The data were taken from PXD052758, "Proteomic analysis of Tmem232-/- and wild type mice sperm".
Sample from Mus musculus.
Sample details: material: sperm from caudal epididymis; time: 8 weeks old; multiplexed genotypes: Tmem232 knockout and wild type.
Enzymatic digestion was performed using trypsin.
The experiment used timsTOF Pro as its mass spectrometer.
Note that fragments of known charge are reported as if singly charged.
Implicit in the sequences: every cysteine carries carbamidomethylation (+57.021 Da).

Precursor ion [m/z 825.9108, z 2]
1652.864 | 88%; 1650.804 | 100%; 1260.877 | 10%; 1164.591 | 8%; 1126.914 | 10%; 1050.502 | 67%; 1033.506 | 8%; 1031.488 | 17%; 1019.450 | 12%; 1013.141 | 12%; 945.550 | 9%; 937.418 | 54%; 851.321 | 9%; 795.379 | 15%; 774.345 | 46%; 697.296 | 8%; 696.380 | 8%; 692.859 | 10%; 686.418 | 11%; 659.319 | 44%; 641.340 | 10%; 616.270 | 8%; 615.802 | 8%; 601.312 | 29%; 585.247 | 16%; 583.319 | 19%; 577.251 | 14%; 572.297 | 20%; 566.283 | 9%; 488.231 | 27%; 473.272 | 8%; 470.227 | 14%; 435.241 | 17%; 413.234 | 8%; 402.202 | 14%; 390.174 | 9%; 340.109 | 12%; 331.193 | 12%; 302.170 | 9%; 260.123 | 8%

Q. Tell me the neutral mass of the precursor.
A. 1649.807 Da, calculated as (m/z − 1.00728) × 2.

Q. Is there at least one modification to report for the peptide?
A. Yes, the peptide carries deamidation on N9.

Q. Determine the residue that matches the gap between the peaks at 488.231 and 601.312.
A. The difference is 113.081, which corresponds to leucine or isoleucine (L/I), residue mass 113.084.

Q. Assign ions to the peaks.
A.
  435.241 y3
  572.297 y4
  659.319 y5
  774.345 y6
  937.418 y7
  1050.502 y8
  488.231 b5
  601.312 b6
  470.227 b5-18
  583.319 b6-18
  696.380 b7-18
  1650.804 precursor
  302.170 int LST

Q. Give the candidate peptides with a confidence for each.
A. GELSTLLYN(deam)SHPYR
Confidence: 0.99

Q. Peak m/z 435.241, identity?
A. m/z 435.241 represents y3, namely the last 3 residues (PYR), charge 1+.

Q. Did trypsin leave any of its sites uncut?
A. No.

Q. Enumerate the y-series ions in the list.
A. y3, y4, y5, y6, y7 and y8.

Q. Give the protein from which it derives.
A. GPI-anchor transamidase component PIGT (Pigt, Q8BXQ2), residues 370 to 383.